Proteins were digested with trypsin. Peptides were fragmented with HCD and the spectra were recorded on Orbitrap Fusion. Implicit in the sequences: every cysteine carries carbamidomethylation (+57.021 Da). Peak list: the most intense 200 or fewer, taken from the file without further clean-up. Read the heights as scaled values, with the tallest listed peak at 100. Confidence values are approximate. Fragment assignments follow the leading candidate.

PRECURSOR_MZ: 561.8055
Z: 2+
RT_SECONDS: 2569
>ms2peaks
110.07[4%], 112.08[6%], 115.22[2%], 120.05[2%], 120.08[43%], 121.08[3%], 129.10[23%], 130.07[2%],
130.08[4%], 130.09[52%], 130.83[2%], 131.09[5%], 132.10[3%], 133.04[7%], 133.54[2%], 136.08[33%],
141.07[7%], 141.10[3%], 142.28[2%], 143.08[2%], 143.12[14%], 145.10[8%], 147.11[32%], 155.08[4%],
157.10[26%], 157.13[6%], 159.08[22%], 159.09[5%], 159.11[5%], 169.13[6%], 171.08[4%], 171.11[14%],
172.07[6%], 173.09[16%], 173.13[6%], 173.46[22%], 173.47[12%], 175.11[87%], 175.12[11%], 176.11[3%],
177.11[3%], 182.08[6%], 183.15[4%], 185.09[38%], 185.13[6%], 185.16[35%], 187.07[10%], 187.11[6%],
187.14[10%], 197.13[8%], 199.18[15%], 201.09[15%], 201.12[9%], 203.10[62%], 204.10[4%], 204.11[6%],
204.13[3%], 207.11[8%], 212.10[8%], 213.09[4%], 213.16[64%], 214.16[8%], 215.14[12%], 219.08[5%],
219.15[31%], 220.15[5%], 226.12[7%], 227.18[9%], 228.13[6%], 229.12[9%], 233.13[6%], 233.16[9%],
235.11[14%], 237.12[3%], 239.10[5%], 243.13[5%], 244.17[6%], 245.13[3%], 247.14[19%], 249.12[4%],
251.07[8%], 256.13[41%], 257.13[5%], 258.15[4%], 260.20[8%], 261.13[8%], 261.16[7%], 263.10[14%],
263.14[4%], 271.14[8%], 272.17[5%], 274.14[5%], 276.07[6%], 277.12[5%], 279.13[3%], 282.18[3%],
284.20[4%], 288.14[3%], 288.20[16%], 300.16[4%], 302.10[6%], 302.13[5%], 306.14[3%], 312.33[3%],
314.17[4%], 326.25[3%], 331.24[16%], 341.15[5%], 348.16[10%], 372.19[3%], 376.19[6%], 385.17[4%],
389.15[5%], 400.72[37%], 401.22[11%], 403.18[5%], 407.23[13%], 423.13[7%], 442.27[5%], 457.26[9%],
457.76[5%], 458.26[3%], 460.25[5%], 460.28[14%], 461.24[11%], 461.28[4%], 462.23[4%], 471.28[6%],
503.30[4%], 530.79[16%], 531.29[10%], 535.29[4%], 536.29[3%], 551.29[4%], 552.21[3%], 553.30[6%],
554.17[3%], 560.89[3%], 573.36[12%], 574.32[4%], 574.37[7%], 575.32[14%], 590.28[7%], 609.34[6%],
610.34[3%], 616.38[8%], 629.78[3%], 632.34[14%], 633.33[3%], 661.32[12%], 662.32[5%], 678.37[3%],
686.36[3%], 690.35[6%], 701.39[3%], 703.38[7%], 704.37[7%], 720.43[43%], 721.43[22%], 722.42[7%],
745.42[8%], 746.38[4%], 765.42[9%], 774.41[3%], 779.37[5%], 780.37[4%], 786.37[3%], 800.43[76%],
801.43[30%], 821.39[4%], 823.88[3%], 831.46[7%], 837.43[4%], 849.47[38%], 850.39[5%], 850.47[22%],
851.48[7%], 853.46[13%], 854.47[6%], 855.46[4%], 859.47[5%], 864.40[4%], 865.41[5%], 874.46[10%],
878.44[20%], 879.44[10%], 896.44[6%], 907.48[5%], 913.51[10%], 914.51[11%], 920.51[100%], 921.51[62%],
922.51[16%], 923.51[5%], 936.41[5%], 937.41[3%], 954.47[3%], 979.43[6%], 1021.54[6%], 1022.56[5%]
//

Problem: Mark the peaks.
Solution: [(147.11, "y1 +K"), (260.20, "y2 +I"), (331.24, "y3 +A"), (460.28, "y4 +E"), (573.36, "y5 +I"), (720.43, "y6 +F"), (849.47, "y7 +E"), (920.51, "y8 +A"), (203.10, "b2 +TT"), (274.14, "b3 +A"), (403.18, "b4 +E"), (129.10, "y1-H2O"), (130.09, "y1-NH3"), (442.27, "y4-H2O"), (831.46, "y7-H2O"), (185.09, "b2-H2O"), (256.13, "b3-H2O"), (385.17, "b4-H2O"), (175.11, "a2"), (553.30, "prec-NH3++"), (302.13, "TAE internal"), (314.17, "IEA internal"), (348.16, "AEF internal"), (461.24, "AEFI internal"), (120.08, "imm(F)"), (121.08, "imm(F) iso1"), (131.09, "y1-NH3 iso1"), (176.11, "a2 iso1"), (204.11, "b2 iso1"), (257.13, "b3-H2O iso1"), (461.28, "y4 iso1"), (574.37, "y5 iso1"), (721.43, "y6 iso1"), (850.47, "y7 iso1"), (851.48, "y7 iso2"), (921.51, "y8 iso1"), (922.51, "y8 iso2"), (923.51, "y8 iso3")]

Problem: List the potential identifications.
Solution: TTAEFIEAIK
Est. probability: 99%

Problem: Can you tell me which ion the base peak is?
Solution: The ion observed at m/z 920.51 is y8. It represents the last 8 residues (AEFIEAIK), charge 1+.

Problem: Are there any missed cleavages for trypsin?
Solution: No.